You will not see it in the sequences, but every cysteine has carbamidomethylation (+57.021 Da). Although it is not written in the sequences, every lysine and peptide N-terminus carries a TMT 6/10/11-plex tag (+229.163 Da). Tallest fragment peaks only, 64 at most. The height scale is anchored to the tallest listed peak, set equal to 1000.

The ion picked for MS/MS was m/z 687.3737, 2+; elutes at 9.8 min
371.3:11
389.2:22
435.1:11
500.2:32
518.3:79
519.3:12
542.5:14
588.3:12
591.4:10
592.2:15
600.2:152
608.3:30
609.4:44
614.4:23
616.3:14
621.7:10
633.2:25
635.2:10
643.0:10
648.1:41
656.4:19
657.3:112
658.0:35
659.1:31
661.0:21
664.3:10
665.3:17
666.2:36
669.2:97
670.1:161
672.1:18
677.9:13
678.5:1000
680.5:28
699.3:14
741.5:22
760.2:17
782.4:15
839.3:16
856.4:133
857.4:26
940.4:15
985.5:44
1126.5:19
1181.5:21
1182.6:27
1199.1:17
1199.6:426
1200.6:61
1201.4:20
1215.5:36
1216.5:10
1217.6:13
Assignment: NQLRDEVDR (high, 98%)
Modified residues: only the fixed ones; Elemental formula: C53[13C]4H97N18[15N]O20; Calculated mass: 1372.7262 Da; Intensity explained: 67%; Bonds covered: 4 of 8; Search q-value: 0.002; Organism: Escherichia coli
Assigned peaks: [(389.2, "y3"), (518.3, "y4"), (633.2, "y5"), (741.5, "b4"), (856.4, "b5"), (985.5, "b6"), (1199.6, "b8"), (600.2, "b8^2+"), (500.2, "y4-H2O"), (1181.5, "b8-H2O"), (1182.6, "b8-NH3"), (678.5, "p-H2O^2+"), (519.3, "y4 isotope"), (857.4, "b5 isotope"), (1200.6, "b8 isotope")]

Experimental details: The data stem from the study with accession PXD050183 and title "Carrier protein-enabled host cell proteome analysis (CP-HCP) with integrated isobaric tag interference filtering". The sample analysed here came from Escherichia coli. Conditions of this sample: strain: DH5-alpha; material: cell lysate digest; medium: LB broth. Proteins were cut into peptides with trypsin. MS/MS on Orbitrap Fusion, fragmentation by CID. Fragment masses are of low resolution, good to about 0.5 m/z.